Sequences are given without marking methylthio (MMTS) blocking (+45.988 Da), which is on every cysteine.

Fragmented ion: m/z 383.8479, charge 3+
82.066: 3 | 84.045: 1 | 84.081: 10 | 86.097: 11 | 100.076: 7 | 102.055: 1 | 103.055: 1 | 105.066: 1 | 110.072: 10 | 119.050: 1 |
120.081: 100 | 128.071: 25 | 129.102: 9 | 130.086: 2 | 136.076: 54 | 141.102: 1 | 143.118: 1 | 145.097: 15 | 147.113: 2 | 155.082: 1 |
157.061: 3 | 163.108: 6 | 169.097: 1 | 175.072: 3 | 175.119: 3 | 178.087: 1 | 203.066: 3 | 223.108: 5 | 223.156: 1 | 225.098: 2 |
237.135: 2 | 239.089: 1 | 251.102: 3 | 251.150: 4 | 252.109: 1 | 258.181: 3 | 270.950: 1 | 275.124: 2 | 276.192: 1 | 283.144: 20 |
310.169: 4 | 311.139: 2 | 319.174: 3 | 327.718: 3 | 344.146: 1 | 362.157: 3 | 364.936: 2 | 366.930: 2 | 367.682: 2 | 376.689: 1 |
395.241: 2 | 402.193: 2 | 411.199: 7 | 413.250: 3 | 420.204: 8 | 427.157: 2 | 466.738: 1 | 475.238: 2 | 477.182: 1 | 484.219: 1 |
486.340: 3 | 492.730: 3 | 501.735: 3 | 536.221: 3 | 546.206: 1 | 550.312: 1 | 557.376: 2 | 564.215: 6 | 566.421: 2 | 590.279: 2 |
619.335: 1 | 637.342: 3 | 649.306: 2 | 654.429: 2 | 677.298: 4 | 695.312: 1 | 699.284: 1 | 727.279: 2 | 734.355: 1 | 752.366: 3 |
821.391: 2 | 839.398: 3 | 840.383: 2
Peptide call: FYSDSHH(ox)LK (30%)
Measured neutral mass: 1148.522 Da
Interpreted peaks: 147.113: y1, 413.250: y3, 550.312: y4, 637.342: y5, 319.174: y5^2, 752.366: y6, 376.689: y6^2, 839.398: y7, 420.204: y7^2, 501.735: y8^2, 311.139: b2, 129.102: y1-H2O, 130.086: y1-NH3, 395.241: y3-H2O, 619.335: y5-H2O, 310.169: y5-H2O^2, 734.355: y6-H2O, 367.682: y6-H2O^2, 821.391: y7-H2O, 411.199: y7-H2O^2, 492.730: y8-H2O^2, 283.144: a2, 175.072: int(SD-CO), 203.066: int(SD), 223.108: int(YS-CO), 225.098: int(SH), 251.102: int(YS), 427.157: int(SDSH), 84.081: imm K-NH3, 86.097: imm L/I, 110.072: imm H, 120.081: imm F, 136.076: imm Y

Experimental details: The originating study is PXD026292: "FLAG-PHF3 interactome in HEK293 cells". Sample from Homo sapiens. Protease used: trypsin. Fragmentation by HCD; spectra measured on Q Exactive.